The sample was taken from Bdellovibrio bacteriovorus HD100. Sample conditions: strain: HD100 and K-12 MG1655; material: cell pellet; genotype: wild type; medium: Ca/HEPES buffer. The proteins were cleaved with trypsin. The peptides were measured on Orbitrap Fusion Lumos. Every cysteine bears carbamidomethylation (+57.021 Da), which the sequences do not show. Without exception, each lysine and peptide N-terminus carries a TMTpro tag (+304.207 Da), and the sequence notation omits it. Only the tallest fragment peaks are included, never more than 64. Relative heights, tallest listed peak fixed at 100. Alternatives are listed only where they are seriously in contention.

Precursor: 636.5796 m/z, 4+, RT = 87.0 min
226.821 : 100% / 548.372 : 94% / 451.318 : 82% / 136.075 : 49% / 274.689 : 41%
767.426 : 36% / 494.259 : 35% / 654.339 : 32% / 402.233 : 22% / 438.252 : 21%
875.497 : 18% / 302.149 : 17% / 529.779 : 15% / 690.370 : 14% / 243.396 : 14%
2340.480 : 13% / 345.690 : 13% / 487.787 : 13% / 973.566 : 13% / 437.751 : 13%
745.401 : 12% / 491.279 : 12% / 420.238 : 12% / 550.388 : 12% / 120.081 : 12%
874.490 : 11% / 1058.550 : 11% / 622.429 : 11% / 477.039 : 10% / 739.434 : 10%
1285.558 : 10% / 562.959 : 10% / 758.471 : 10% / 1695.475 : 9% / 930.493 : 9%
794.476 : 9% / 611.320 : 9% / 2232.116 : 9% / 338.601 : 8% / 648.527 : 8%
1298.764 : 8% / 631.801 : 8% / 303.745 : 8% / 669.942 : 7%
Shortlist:
  DAYLYGALSGVMDDGYPK [0.90]
PTMs: only the fixed ones | Monoisotopic mass: 2542.2911 Da | Error: -0.7 ppm | Share of listed intensity explained: 44% | Bond coverage: 8 of 17 | Protein: Metallopeptidase (Bd3547, Q6MHJ4) | Protein positions: 301-318 | Measured neutral mass: 2542.289 Da
Identified fragments: y2 (548.372), y1 (451.318), imm. Y (136.075), y2(2+) (274.689), b4 (767.426), b3 (654.339), b2 (491.279), b1 (420.238), b7 (1058.550), a4 (739.434), b5 (930.493)